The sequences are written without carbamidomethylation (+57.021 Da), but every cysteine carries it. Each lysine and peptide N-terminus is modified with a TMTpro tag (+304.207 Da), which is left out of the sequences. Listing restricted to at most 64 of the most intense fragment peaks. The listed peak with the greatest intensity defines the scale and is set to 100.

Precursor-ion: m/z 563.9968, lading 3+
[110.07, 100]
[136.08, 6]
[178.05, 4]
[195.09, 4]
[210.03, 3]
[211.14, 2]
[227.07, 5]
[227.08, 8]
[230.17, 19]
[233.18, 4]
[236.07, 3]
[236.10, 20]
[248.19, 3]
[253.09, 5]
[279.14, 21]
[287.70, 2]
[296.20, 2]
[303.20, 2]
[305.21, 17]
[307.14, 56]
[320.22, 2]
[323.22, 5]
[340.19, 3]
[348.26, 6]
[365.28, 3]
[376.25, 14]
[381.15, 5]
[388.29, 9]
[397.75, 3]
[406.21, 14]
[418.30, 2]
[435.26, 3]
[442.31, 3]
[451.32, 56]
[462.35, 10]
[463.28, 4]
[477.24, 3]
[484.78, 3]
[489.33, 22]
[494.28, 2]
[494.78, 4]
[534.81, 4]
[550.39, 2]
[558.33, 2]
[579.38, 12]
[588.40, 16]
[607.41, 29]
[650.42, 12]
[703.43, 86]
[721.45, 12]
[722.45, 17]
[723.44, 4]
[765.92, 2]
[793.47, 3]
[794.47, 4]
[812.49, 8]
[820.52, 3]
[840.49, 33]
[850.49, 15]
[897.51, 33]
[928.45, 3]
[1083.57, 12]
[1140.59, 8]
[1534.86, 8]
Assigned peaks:
451.32: y1
550.39: y2
607.41: y3
793.47: y5
850.49: y6
494.28: y7^2+
376.25: b1
489.33: b2
588.40: b3
703.43: b4
840.49: b5
897.51: b6
484.78: b7^2+
1083.57: b8
1140.59: b9
348.26: a1
812.49: a5
195.09: int. HG
253.09: int. DH
381.15: int. DHGA
110.07: imm(H)
305.21: cleaved tag
Best match: ALVDHGADGVK, 99%
Modified residues: only the fixed ones
Theoretical neutral mass: 1688.9707 Da
Precursor mass error: -1.2 ppm
Bonds covered: 10 of 10

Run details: Proteins were subjected to digestion with trypsin. What were the spectra measured on? Orbitrap Exploris 480. Fragment m/z values are singly charged equivalents where a charge could be assigned, and as recorded otherwise.